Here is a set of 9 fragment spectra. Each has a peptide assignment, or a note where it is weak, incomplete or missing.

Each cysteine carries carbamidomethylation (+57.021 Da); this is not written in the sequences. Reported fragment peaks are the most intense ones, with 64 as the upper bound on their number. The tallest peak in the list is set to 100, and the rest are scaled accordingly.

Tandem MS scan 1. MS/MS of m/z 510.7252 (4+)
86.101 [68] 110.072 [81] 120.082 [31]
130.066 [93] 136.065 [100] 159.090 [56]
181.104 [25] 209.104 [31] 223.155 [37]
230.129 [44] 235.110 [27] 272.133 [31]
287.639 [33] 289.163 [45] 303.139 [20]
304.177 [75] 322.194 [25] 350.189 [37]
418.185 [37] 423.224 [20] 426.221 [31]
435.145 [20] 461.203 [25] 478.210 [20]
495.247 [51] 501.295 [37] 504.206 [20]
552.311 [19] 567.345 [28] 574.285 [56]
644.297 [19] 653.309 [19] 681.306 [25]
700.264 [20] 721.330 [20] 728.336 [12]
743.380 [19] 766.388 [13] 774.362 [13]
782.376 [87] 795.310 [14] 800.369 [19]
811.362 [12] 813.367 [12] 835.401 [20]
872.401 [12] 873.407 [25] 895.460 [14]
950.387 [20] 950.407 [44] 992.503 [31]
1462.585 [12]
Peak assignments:
* 289.163 = y2 +NR
* 426.221 = y3 +H
* 230.129 = b4++
* 287.639 = b5++ +D
* 721.330 = b6 +F
* 835.401 = b7 +N
* 950.407 = b8 +D
* 272.133 = y2-NH3
* 495.247 = y4-H3PO4
* 782.376 = y6-H3PO4
* 895.460 = y7-H3PO4
* 992.503 = y8-H3PO4
* 304.177 = b3-H2O
* 223.155 = a2
* 209.104 = int(AH)
* 110.072 = imm(H)
* 120.082 = imm(F)
* 159.090 = imm(W)
ID: HIAHDFNDPLTWS(+79.97)HNR - strong, 95%
Error: -4.0 ppm
From protein: Chaperone protein HtpG (htpG, P0A6Z5)

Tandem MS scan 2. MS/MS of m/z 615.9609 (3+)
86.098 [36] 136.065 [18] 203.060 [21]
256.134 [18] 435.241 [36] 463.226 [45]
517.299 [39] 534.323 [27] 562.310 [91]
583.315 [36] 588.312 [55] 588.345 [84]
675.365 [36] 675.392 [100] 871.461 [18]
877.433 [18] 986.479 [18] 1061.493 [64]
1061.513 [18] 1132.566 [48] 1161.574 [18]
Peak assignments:
* 517.299 = y4
* 588.345 = y5 +A
* 463.226 = b4
* 675.392 = b6 +VL
* 877.433 = b8 +SD
* 871.461 = y8-H3PO4
* 986.479 = y9-H3PO4
* 1061.493 = b10-H3PO4
* 86.098 = imm(L/I)
ID: (-17.03)-QLTHVLSDDS(+79.97)VAEQLK - moderate, 65% / (-17.03)-QLTHVLS(+79.97)DDSVAEQLK - very weak, 20%
From protein: Multiphosphoryl transfer protein (fruB, P69812)

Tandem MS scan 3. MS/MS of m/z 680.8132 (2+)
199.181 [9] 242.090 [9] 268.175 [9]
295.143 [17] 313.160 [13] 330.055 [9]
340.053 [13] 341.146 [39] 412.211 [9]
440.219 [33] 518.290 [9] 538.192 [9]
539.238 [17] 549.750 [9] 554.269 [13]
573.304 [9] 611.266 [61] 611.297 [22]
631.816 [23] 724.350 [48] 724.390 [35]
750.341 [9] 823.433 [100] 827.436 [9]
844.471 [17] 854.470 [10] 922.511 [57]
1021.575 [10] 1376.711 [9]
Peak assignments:
* 724.350 = y6
* 823.433 = y7 +V
* 412.211 = y7++
* 922.511 = y8 +V
* 1021.575 = y9 +V
* 340.053 = b3 +DGS(+79.97)
* 538.192 = b5 +VV
* 750.341 = b7 +VL
* 341.146 = b4-H3PO4
* 440.219 = b5-H3PO4
* 631.816 = parent-H3PO4++
ID: DGS(+79.97)VVVLGYTDR - strong, 90%
Error: +3.4 ppm
From protein: Outer membrane protein A (ompA, P0A911)

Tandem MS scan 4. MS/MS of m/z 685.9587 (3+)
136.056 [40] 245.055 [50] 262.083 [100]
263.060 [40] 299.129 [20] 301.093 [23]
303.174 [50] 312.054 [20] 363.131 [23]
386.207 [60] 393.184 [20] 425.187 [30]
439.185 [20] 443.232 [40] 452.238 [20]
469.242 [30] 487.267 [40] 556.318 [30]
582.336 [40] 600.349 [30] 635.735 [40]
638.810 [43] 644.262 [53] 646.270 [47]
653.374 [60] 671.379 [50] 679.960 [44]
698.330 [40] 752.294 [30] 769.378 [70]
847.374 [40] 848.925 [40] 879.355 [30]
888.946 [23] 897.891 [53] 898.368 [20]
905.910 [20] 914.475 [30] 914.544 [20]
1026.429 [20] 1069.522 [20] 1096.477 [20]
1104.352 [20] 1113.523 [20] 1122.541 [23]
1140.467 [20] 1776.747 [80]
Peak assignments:
* 303.174 = y3 +GAR
* 698.330 = y6 +LTT(+79.97)
* 847.374 = y15++
* 897.891 = y16++ +T
* 262.083 = b2 +M(+15.99)N
* 363.131 = b3 +T
* 644.262 = b11++
* 487.267 = y5-H3PO4
* 600.349 = y6-H3PO4
* 671.379 = y7-H3PO4
* 914.475 = y9-H3PO4
* 1776.747 = y16-H2O
* 905.910 = y17-H3PO4++
* 245.055 = b2-NH3
* 635.735 = b11-NH3++
* 679.960 = parent-H2O+++
ID: M(+15.99)NTEATHDQNEALTT(+79.97)GAR - moderate, 65% / M(+15.99)NTEATHDQNEALT(+79.97)TGAR - very weak, 25%
From protein: Cytoskeleton protein RodZ (rodZ, Q7ABM8)

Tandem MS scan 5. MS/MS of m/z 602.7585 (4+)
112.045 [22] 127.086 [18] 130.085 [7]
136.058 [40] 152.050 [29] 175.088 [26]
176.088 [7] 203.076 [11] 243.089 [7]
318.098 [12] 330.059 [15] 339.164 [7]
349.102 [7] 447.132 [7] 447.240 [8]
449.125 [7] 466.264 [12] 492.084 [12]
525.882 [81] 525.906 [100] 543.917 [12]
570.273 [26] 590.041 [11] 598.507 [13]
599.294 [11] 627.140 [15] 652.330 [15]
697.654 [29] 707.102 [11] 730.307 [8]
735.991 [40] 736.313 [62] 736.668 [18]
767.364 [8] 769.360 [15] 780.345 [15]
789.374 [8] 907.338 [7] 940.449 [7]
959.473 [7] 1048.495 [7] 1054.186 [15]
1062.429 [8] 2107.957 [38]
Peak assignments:
* 466.264 = y4
* 652.330 = y6 +AD
* 767.364 = y7 +D
* 1062.429 = y9 +S(+79.97)Q
* 735.991 = y19+++
* 130.085 = y1-NH3
* 2107.957 = y19-H3PO4
* 175.088 = a2
* 598.507 = parent-NH3++++
ID: AMSDDEPKQDKTS(+79.97)QDADFTAK - weak, 60% / AMS(+79.97)DDEPKQDKTSQDADFTAK - very weak, 15% / AMSDDEPKQDKT(+79.97)SQDADFTAK - very weak, 15%
From protein: Sec-independent protein translocase protein TatA (tatA, P69430)

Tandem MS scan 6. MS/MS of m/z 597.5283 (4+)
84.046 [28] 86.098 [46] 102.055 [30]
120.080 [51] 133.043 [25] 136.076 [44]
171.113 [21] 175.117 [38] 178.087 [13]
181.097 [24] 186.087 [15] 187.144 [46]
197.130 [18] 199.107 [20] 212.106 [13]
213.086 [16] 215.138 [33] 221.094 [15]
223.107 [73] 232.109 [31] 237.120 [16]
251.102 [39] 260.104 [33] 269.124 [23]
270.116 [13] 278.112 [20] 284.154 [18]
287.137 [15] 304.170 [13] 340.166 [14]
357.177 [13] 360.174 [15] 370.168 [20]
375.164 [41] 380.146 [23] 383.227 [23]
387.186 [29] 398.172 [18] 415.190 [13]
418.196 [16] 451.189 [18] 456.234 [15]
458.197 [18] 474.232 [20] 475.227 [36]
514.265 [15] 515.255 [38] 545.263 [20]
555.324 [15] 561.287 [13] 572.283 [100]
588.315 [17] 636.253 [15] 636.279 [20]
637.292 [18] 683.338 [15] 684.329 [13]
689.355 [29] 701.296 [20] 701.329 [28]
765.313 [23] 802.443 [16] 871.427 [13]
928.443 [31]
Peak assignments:
* 175.117 = y1 +R
* 451.189 = y3 +M(+15.99)E
* 636.279 = y6 +GGA
* 765.313 = y7 +E
* 215.138 = b2 +TL
* 375.164 = b3 +C
* 474.232 = b4 +V
* 287.137 = y2-NH3
* 515.255 = y5-CH4SO
* 928.443 = y10-CH4SO
* 197.130 = b2-H2O
* 683.338 = b6-H2O
* 684.329 = b6-NH3
* 187.144 = a2
* 186.087 = int(GGA)
* 278.112 = int(YGG)
* 86.098 = imm(L/I)
* 102.055 = imm(E)
* 120.080 = imm(F)
* 133.043 = imm(C(cam))
* 136.076 = imm(Y)
ID: TLCVVQEGFPTYGGLEGGAM(+15.99)ER - strong, 90%
Error: -3.9 ppm
From protein: Tryptophanase (tnaA, Q8XB34)

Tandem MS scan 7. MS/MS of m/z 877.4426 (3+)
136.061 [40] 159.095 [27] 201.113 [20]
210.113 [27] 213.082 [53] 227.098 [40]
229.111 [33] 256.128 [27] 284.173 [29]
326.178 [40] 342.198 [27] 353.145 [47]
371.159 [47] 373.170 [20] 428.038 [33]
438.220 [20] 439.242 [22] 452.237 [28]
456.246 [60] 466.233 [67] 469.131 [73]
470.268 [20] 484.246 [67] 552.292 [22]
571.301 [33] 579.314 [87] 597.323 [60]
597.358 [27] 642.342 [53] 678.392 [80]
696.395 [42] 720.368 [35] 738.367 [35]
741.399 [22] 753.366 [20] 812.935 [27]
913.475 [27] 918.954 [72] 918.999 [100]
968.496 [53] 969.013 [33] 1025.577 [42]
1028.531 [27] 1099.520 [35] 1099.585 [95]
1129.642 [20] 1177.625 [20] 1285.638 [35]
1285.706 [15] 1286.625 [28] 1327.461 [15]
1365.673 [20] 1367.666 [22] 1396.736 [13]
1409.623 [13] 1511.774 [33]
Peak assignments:
* 284.173 = y2 +HK
* 571.301 = y4 +TW
* 642.342 = y5 +A
* 741.399 = y6 +V
* 913.475 = y8 +AT
* 1028.531 = y9 +D
* 1285.638 = y12 +SVA
* 1511.774 = y14 +PE
* 812.935 = y15++ +L
* 918.954 = y17++ +PD
* 968.496 = y18++ +V
* 469.131 = b4
* 256.128 = b3-H3PO4
* 371.159 = b4-H3PO4
* 484.246 = b5-H3PO4
* 597.323 = b6-H3PO4
* 696.395 = b7-H3PO4
* 373.170 = int(SVAD)
* 159.095 = imm(W)
ID: S(+79.97)SVDILVPDLPESVADATVATWHK - moderate, 75% / SS(+79.97)VDILVPDLPESVADATVATWHK - very weak, 25%
From protein: Dihydrolipoyllysine-residue succinyltransferase component of 2-oxoglutarate dehydrogenase complex (sucB, P0AFG7)

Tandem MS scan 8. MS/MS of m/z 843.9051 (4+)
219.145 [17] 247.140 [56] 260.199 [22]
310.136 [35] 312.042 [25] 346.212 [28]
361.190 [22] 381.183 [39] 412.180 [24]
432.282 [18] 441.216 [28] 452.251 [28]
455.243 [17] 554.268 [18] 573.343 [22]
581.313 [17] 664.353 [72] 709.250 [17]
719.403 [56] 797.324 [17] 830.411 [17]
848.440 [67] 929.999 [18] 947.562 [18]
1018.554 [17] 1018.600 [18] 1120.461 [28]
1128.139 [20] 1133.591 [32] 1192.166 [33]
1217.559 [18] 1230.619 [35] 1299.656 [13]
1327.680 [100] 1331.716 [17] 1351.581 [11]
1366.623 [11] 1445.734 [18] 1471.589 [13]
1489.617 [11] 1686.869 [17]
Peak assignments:
* 260.199 = y2 +LK
* 432.282 = y4 +TA
* 719.403 = y7 +ATD
* 848.440 = y8 +E
* 1018.554 = y10 +AV
* 1133.591 = y11 +D
* 1230.619 = y12 +P
* 1327.680 = y13 +P
* 664.353 = y13++
* 247.140 = b2 +VF
* 346.212 = b3 +V
* 573.343 = b5 +IN
* 830.411 = y8-H2O
* 1351.581 = y26-H3PO4++
ID: VFVINPGT(+79.97)PNAECGVSYCPPDAVEATDTALK - weak, 50% / VFVINPGTPNAECGVSY(+79.97)CPPDAVEATDTALK - very weak, 20% / VFVINPGTPNAECGVS(+79.97)YCPPDAVEATDTALK - very weak, 20%
From protein: Fe/S biogenesis protein NfuA (nfuA, P63022)

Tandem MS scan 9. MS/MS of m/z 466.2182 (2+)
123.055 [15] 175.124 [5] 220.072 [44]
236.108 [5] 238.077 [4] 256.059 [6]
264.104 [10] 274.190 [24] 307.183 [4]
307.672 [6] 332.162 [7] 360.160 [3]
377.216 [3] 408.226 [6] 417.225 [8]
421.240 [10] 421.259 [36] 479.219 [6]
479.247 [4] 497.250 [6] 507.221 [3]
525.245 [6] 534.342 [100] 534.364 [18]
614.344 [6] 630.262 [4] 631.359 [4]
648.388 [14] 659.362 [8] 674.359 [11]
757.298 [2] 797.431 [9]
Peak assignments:
* 274.190 = y2 +VR
* 421.259 = y3 +F
* 534.342 = y4 +L
* 417.225 = parent-H3PO4++
ID: S(+79.97)TELFVR - weak, 55% / ST(+79.97)ELFVR - very weak, 30%
From protein: Conjugal transfer protein (A8V30_32380, A0A223HH44)

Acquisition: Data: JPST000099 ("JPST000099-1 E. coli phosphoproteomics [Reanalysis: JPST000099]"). Source species: Escherichia coli. The peptides come from proteins digested with trypsin. The mass spectrometer was TripleTOF 5600.